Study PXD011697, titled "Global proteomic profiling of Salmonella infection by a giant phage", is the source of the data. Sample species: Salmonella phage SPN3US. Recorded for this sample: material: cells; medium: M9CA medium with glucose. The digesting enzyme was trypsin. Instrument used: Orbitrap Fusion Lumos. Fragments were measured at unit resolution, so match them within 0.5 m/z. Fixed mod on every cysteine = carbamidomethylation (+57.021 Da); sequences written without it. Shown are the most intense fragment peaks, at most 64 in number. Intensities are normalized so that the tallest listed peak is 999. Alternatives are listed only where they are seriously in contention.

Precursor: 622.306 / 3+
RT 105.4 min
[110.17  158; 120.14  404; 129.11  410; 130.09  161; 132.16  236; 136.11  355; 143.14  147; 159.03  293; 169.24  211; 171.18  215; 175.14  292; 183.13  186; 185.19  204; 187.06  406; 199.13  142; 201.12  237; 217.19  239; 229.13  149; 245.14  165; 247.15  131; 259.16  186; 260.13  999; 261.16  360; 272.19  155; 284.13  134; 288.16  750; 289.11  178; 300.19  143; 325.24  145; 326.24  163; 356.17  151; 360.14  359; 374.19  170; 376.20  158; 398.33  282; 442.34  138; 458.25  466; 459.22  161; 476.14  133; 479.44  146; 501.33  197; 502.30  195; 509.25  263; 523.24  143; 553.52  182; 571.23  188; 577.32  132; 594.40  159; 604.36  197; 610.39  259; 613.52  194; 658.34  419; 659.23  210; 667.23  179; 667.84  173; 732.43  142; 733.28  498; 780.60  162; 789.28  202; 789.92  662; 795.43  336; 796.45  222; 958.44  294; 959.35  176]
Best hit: TWLMDLFYHSLPGER (99%)
Monoisotopic mass: 1863.8978 Da | Bond coverage: 9 of 14 | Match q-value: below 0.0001 | Order not fixed by the main ion series: T1-W2, M4-L6, P12-E14
Matched peaks: 175.14 (y1), 458.25 (y4), 571.23 (y5), 658.34 (y6), 795.43 (y7), 398.33 (y7(2+)), 958.44 (y8), 553.52 (y9(2+)), 733.28 (y12(2+)), 288.16 (b2), 604.36 (b9(2+)), 260.13 (a2), 732.43 (a6), 110.17 (immonium H), 120.14 (immonium F), 136.11 (immonium Y), 159.03 (immonium W), 459.22 (y4 13C), 659.23 (y6 13C), 796.45 (y7 13C), 959.35 (y8 13C)